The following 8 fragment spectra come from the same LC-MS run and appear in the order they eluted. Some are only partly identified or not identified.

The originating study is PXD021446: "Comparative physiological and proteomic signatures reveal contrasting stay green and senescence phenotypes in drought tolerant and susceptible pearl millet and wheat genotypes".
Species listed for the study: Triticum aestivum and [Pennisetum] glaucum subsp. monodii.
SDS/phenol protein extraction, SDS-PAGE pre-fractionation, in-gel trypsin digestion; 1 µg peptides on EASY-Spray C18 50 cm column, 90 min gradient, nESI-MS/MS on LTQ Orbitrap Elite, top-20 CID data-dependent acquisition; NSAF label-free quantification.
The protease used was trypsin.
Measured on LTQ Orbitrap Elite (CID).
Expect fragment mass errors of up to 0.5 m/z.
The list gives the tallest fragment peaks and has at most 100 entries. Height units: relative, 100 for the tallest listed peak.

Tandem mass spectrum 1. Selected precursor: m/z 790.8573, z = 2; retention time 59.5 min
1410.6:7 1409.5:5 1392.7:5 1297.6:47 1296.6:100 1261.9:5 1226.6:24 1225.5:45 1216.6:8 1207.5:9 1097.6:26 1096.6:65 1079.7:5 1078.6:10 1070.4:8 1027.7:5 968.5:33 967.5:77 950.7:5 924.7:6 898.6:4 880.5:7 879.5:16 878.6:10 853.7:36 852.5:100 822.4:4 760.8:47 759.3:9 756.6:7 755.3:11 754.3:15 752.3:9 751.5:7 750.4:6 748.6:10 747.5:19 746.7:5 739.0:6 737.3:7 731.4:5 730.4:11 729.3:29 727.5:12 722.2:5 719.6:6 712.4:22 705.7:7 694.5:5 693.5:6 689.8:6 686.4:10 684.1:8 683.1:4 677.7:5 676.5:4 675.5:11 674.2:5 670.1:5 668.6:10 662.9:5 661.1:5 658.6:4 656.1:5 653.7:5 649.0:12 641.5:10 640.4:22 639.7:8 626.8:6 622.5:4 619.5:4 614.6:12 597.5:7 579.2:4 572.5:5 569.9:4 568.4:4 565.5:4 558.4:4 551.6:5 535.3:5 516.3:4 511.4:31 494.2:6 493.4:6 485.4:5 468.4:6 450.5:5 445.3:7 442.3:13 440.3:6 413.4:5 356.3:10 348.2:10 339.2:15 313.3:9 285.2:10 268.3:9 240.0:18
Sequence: K[+43.0058]LAEEDPDEYSNK - low / [+43.0058]-KLAEEDPDEYSNK - very low
The fragments leave the site open.
Ion assignments under the best match: y(3) (348.2) | y(4) (511.4) | y(5) (640.4) | y(7) (852.5) | y(8) (967.5) | y(9) (1096.6) | y(10) (1225.5) | y(11) (1296.6) | y(11)²⁺ (649.0) | b(2) (285.2) | b(3) (356.3) | b(4) (485.4) | b(5) (614.6) | b(6) (729.3) | b(9) (1070.4) | y(4)-H2O (493.4) | y(9)-H2O (1078.6) | y(10)-H2O (1207.5) | y(12)-NH3 (1392.7) | b(2)-NH3 (268.3) | b(3)-NH3 (339.2) | b(4)-NH3 (468.4) | b(5)-NH3 (597.5) | b(6)-NH3 (712.4) | b(10)-NH3 (1216.6) | y(5) iso1 (641.5) | b(6) iso1 (730.4) | y(7) iso1 (853.7) | y(8) iso1 (968.5) | y(9)-H2O iso1 (1079.7) | y(9) iso1 (1097.6) | y(10) iso1 (1226.6) | y(11) iso1 (1297.6)

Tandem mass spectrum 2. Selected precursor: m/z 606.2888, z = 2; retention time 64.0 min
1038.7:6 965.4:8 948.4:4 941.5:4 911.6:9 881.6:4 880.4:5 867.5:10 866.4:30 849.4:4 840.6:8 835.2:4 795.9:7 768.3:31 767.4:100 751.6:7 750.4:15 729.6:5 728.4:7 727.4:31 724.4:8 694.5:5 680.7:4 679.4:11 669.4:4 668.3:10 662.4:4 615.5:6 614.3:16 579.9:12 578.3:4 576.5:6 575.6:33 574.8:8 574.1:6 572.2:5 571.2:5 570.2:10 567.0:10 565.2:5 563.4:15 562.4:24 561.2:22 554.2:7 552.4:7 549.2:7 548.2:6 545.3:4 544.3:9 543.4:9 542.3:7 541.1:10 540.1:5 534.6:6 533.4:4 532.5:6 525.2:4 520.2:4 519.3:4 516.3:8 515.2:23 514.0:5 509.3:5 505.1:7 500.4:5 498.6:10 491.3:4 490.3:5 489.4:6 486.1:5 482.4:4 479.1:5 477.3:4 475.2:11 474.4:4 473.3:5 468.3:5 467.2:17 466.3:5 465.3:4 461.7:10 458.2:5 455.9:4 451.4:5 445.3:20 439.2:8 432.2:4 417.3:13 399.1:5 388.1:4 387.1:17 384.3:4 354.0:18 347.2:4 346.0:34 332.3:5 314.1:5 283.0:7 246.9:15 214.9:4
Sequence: MDVVYEK[+43.0058]ER - low
Ion assignments: y(3) (475.2) | y(5) (767.4) | y(6) (866.4) | y(7) (965.4) | b(2) (246.9) | b(3) (346.0) | b(4) (445.3) | y(3)-NH3 (458.2) | y(5)-NH3 (750.4) | y(6)-NH3 (849.4) | y(7)-NH3 (948.4) | y(5) iso1 (768.3) | y(6) iso1 (867.5)

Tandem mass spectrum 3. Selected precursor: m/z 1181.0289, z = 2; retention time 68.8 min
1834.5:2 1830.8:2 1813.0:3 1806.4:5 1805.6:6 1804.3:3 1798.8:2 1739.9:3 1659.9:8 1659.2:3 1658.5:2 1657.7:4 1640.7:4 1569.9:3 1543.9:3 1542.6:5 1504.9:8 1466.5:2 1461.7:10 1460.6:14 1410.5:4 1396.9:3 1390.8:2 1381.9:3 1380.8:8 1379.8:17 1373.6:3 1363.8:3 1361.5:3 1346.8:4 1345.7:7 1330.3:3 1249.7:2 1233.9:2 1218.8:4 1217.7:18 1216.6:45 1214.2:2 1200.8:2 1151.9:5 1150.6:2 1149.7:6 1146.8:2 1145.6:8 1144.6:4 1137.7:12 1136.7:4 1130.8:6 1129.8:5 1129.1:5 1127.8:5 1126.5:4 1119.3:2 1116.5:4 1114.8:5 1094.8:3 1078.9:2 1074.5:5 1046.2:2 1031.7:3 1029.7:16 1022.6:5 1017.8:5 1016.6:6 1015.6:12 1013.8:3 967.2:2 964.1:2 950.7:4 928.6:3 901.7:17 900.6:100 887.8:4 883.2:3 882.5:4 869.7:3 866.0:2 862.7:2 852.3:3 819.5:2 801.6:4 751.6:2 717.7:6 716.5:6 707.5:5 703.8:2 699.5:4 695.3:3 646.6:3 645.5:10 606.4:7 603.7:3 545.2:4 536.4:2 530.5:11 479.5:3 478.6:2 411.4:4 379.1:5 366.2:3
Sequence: VLSQQM[+15.9949]DYYSNDPSADQINR at M+1 - very high
Matched intensity: 50%
From protein: V-SNARE coiled-coil homology domain-containing protein (CFC21_096365, A0A9R1MYI5)
Order taken from the database: V1-Y8, S10-N11, P13-S14, Q17-R20
Ion assignments: y(4) (530.5) | y(5) (645.5) | y(6) (716.5) | y(8) (900.6) | y(9) (1015.6) | y(11) (1216.6) | y(12) (1379.8) | b(9) (1144.6) | b(11) (1345.7) | b(12) (1460.6) | b(16) (1830.8) | y(6)-NH3 (699.5) | b(4)-NH3 (411.4) | b(7)-NH3 (801.6) | y(5) iso1 (646.6) | y(8) iso1 (901.7) | y(9) iso1 (1016.6) | y(11) iso1 (1217.7) | b(11) iso1 (1346.8) | y(12) iso1 (1380.8) | b(12) iso1 (1461.7)

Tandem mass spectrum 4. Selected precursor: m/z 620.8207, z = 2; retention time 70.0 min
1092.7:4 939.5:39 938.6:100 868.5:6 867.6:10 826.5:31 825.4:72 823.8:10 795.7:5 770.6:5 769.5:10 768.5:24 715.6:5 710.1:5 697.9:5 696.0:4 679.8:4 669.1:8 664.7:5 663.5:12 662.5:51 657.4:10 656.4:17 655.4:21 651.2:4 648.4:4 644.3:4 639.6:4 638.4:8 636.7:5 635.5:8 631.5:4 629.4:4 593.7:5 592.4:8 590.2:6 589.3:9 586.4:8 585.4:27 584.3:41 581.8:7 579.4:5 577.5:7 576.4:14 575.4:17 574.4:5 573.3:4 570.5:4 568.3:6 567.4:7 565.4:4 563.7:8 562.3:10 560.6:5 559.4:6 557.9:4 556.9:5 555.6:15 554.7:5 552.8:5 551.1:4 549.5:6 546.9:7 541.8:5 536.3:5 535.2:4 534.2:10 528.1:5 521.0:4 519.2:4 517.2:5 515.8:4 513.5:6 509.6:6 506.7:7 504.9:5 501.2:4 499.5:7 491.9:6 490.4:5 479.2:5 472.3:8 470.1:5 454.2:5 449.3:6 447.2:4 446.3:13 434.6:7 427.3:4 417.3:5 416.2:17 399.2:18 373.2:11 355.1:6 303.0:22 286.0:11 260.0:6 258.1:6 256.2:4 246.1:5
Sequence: MK[+43.0058]LYSESLAR - high
Mass error: -1.1 ppm
Matched intensity: 44%
Order taken from the database: S7-L8, A9-R10
Ion assignments: y(2) (246.1) | y(4) (446.3) | y(5) (575.4) | y(6) (662.5) | y(7) (825.4) | y(8) (938.6) | y(9)²⁺ (555.6) | b(2) (303.0) | b(3) (416.2) | b(4) (579.4) | y(6)-H2O (644.3) | b(2)-NH3 (286.0) | b(3)-NH3 (399.2) | b(4)-NH3 (562.3) | b(5)-H2O (648.4) | b(3) iso1 (417.3) | y(4) iso1 (447.2) | y(6) iso1 (663.5) | y(7) iso1 (826.5) | y(8) iso1 (939.5)

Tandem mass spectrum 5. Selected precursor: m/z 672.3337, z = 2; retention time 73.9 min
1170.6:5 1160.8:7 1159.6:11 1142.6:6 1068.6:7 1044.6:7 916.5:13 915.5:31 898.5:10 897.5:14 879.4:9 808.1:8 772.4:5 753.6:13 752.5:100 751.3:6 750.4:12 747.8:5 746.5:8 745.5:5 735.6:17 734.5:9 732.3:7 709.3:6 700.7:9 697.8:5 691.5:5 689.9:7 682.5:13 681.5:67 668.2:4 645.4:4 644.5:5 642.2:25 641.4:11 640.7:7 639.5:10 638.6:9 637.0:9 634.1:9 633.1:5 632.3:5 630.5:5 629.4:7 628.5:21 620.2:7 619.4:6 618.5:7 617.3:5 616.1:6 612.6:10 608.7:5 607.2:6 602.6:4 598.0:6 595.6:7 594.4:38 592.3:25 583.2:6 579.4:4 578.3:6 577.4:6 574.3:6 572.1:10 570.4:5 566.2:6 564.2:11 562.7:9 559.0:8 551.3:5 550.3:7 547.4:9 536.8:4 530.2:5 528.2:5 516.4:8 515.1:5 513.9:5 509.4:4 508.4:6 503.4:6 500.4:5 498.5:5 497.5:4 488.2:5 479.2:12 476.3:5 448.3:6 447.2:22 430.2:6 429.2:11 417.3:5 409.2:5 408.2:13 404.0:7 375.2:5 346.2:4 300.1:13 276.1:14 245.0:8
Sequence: ALDEYASFK[+43.0058]TR - high
Mass error: +0.8 ppm
Matched intensity: 48%
Order taken from the database: T10-R11
Ion assignments: y(2) (276.1) | y(3) (447.2) | y(4) (594.4) | y(5) (681.5) | y(6) (752.5) | y(7) (915.5) | y(8) (1044.6) | y(9) (1159.6) | y(10)²⁺ (637.0) | b(3) (300.1) | b(4) (429.2) | b(5) (592.3) | b(7) (750.4) | b(8) (897.5) | b(9) (1068.6) | y(6)-H2O (734.5) | y(9)-NH3 (1142.6) | b(5)-H2O (574.3) | b(7)-H2O (732.3) | b(8)-H2O (879.4) | y(3) iso1 (448.3) | y(4) iso1 (595.6) | y(5) iso1 (682.5) | b(7) iso1 (751.3) | y(6) iso1 (753.6) | y(7) iso1 (916.5)

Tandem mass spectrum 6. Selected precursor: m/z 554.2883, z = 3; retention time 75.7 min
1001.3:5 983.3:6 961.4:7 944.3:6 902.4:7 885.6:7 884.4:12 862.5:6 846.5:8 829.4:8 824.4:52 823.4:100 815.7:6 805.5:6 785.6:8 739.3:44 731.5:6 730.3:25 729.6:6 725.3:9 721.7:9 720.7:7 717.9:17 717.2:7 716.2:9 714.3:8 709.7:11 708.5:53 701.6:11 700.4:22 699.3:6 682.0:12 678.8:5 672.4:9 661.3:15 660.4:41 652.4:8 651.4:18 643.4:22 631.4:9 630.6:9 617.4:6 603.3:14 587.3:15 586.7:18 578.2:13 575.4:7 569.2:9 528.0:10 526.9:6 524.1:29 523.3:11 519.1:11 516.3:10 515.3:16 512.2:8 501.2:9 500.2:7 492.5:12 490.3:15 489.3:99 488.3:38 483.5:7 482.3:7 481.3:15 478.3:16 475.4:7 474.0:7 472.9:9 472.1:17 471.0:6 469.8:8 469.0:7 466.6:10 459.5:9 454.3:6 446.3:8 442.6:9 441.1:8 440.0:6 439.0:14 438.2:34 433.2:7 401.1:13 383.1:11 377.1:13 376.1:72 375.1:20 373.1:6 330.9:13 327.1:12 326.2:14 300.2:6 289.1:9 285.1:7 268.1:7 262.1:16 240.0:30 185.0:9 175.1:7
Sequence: ALDTEGIDSVK[+43.0058]ISNR - high
Mass error: +0.2 ppm
Matched intensity: 34%
Order taken from the database: A1-L2, E5-I7
Ion assignments: y(1) (175.1) | y(2) (289.1) | y(3) (376.1) | y(4) (489.3) | y(5) (660.4) | y(5)²⁺ (330.9) | y(7) (846.5) | y(8) (961.4) | y(8)²⁺ (481.3) | y(13)²⁺ (739.3) | b(3) (300.2) | b(4) (401.1) | b(7) (700.4) | b(9) (902.4) | b(10) (1001.3) | b(10)²⁺ (501.2) | b(11)²⁺ (586.7) | b(5)-H2O (512.2) | b(6)-H2O (569.2) | b(9)-H2O (884.4) | b(12)²⁺ or y(5)-NH3 (643.4) | y(3) iso1 (377.1) | y(4) iso1 (490.3) | y(5) iso1 (661.3) | b(7) iso1 (701.6) | b(9)-H2O iso1 (885.6)

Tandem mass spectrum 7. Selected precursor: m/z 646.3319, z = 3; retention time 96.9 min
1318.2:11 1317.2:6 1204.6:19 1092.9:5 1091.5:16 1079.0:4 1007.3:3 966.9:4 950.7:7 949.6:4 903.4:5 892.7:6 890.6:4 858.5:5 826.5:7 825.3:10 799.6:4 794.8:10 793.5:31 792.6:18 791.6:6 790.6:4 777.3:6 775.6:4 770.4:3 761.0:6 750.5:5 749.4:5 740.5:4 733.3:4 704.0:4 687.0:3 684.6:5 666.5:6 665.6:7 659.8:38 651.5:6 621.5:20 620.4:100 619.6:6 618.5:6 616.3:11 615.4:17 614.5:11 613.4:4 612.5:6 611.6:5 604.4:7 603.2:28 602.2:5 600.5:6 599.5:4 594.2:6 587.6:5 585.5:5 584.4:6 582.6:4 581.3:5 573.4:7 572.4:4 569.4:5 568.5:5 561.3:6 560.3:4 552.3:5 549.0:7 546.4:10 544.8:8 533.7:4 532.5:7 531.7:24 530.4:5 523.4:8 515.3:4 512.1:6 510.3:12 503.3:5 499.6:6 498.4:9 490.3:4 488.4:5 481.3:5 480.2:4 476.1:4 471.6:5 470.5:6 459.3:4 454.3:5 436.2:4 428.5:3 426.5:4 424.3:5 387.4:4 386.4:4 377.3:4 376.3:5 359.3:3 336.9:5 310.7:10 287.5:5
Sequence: LDVK[+43.0058]GQDYELLPFGSGR - low / [+43.0058]-LDVKGQDYELLPFGSGR - low
The fragments leave the site open.
Ion assignments under the best match: y(4) (376.3) | y(5) (523.4) | y(6) (620.4) | y(6)²⁺ (310.7) | b(9) (1091.5) | b(9)²⁺ (546.4) | b(10) (1204.6) | b(11)²⁺ (659.8) | y(6) iso1 (621.5)

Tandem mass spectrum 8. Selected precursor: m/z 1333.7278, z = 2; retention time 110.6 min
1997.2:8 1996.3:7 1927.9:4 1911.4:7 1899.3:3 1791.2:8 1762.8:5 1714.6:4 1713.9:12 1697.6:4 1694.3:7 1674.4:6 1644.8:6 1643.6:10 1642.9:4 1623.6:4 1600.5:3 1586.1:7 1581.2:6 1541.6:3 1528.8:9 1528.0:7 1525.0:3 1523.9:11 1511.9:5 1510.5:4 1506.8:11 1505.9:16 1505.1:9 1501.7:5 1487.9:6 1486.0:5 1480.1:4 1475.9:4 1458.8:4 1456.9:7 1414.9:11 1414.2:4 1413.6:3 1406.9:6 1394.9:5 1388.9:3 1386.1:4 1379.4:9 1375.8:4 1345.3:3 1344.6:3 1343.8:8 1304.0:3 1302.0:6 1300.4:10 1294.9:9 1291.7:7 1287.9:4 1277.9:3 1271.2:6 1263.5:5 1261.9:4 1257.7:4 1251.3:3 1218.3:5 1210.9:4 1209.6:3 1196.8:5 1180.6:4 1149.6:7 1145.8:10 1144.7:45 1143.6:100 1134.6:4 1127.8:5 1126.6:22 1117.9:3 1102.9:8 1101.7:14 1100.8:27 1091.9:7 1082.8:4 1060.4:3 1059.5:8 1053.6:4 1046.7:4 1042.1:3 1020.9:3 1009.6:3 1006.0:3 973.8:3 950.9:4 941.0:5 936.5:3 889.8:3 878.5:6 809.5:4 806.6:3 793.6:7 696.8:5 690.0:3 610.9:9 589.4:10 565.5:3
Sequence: LGGVTSLPDLADALSIPASK[+43.0058]QPFLGR - very low
Ion assignments: y(5) (589.4) | y(9) (1046.7) | y(10) (1143.6) | y(12) (1343.8) | y(13) (1456.9) | y(14) (1528.0) | y(15) (1642.9) | y(16) (1713.9) | b(16) (1523.9) | y(10)-NH3 (1126.6) | b(16)-H2O (1505.9) | y(10)-NH3 iso1 (1127.8) | y(10) iso1 (1144.7) | y(12) iso1 (1344.6) | b(16)-H2O iso1 (1506.8) | b(16) iso1 (1525.0)